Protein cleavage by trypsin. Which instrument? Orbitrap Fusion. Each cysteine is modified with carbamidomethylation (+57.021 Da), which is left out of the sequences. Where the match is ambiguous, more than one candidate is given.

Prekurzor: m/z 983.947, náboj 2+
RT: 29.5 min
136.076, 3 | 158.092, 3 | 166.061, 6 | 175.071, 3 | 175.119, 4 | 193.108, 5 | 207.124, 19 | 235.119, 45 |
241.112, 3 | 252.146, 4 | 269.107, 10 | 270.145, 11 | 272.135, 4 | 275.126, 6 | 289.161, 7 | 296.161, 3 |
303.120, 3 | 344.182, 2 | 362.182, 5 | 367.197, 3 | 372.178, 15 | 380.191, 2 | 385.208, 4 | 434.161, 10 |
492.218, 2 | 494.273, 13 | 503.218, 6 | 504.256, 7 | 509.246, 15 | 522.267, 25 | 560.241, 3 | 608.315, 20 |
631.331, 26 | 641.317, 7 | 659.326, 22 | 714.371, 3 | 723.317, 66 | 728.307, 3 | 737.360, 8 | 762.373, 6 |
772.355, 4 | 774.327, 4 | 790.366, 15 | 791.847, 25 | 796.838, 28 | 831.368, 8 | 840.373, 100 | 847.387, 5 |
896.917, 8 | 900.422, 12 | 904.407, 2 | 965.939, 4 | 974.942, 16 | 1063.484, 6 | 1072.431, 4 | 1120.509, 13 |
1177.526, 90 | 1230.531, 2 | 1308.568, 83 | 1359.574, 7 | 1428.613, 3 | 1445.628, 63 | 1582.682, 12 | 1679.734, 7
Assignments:
y1 +R 175.119
y3 +GG 289.161
y5 +GY 509.246
y6 +V 608.315
y7 +E 737.360
y8 +Y 900.422
y9 +Y 1063.484
y10 +G 1120.509
y11 +G 1177.526
y12 +M 1308.568
y13 +H 1445.628
y13²⁺ 723.317
y14 +H 1582.682
y14²⁺ 791.847
y15 +P 1679.734
y15²⁺ 840.373
y16²⁺ +L 896.917
b2 +SS 175.071
b4 +LP 385.208
b5 +H 522.267
b6 +H 659.326
b7 +M 790.366
b8 +G 847.387
b9 +G 904.407
b11 +YY 1230.531
b12 +E 1359.574
y1-NH3 158.092
y3-NH3 272.135
y5-NH3 492.218
y15-H2O²⁺ 831.368
b3-H2O 270.145
b4-H2O 367.197
b5-H2O 504.256
b6-H2O 641.317
b7-H2O 772.355
a5 494.273
a6 631.331
a7 762.373
parent-H2O²⁺ 974.942
PH-CO internal 207.124
PH internal 235.119
HM-CO internal 241.112
HM internal 269.107
HH internal 275.126
PHH internal 372.178
PHHM internal 503.218
PHHMG internal 560.241
immonium Y 136.076
Likeliest peptide: SSLPHHMGGYYEVGYGGR, probability 99%
Mods: none
Monoisotopic mass: 1965.8792 Da
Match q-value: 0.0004
Observed mass: 1965.879 Da
Order not fixed by the main ion series: G14-Y15